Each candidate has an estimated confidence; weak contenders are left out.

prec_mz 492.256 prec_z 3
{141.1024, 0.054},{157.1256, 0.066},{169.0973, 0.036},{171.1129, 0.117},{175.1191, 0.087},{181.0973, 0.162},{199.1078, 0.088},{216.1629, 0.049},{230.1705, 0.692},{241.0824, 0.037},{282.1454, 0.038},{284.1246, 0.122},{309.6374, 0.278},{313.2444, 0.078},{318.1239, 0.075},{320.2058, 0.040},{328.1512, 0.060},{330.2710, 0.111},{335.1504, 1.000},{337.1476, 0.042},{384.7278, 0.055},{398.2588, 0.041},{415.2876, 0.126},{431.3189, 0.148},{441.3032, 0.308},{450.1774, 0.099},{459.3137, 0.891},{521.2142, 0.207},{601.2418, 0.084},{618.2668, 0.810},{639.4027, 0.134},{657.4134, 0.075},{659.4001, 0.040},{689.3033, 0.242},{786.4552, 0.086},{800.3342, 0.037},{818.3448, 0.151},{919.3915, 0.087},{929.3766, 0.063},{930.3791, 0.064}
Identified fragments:
175.12  y1 +R
335.15  y2 +C[Carbamidomethyl]
450.18  y3 +D
521.21  y4 +A
618.27  y5 +P
309.64  y5^2
689.30  y6 +A
818.34  y7 +E
919.39  y8 +T
459.31  b2 +K[TMT6plex]T
657.41  b4 +PT
786.46  b5 +E
318.12  y2-17
601.24  y5-17
800.33  y7-18
441.30  b2-18
639.40  b4-18
320.21  b4-18^2
384.73  b5-18^2
330.27  a1
431.32  a2
141.10  int(AP-28)
169.10  int(AP)
171.11  int(TP-28)
181.10  int(TP-18)
199.11  int(TP)
284.12  int(PAD)
328.15  int(PTE)
230.17  intact tag
Top hit: K[TMT6plex]TPTEAPADC[Carbamidomethyl]R, very high, 98%
Molecular formula: C58[13C]4H104N17[15N]O21S
Calculated mass: 1473.7449 Da
Share of listed intensity explained: 91%
Bonds covered: 9 of 10
Residues the ladder does not order: K1-T2

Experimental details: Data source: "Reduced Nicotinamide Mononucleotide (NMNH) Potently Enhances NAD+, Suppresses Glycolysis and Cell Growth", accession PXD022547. The biological material was derived from Homo sapiens. Sample details: material: cultured cells. Proteins were subjected to digestion with trypsin. Run on Orbitrap Fusion Lumos, fragmented with HCD.